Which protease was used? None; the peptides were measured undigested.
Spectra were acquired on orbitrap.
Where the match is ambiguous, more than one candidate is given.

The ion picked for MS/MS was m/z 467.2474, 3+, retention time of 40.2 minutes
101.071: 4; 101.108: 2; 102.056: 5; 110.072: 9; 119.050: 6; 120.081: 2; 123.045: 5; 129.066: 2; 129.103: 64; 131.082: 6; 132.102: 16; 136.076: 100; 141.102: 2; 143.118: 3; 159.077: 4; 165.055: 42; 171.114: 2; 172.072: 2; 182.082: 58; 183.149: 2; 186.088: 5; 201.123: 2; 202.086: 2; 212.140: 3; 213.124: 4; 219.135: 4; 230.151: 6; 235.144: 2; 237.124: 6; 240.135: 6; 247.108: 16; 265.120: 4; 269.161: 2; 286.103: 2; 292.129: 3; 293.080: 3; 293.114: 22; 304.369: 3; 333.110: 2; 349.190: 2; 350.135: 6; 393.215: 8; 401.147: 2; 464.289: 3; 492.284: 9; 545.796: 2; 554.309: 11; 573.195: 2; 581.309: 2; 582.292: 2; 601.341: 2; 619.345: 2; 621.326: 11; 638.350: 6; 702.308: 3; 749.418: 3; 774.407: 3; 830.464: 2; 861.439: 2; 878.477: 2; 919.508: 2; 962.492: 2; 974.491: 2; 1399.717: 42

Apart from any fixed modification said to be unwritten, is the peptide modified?
No, none.

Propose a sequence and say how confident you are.
KTYVEKVANGQY [firm, 99%]

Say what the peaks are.
101.071 = imm(Q) | 101.108 = a_1 | 102.056 = imm(E) | 136.076 = imm(Y) | 143.118 = VA-CO internal | 171.114 = VA internal | 172.072 = NG internal | 182.082 = y_1 | 186.088 = AN internal | 212.140 = b_2-H2O | 213.124 = b_2-NH3 | 230.151 = b_2 | 237.124 = TY-CO internal | 247.108 = TY-H2O internal | 265.120 = TY internal | 292.129 = y_2-H2O | 293.114 = y_2-NH3 | 350.135 = y_3-NH3 | 393.215 = b_3 | 464.289 = a_4 | 492.284 = b_4 | 545.796 = b_10^2 | 621.326 = b_5 | 749.418 = b_6 | 1399.717 = parent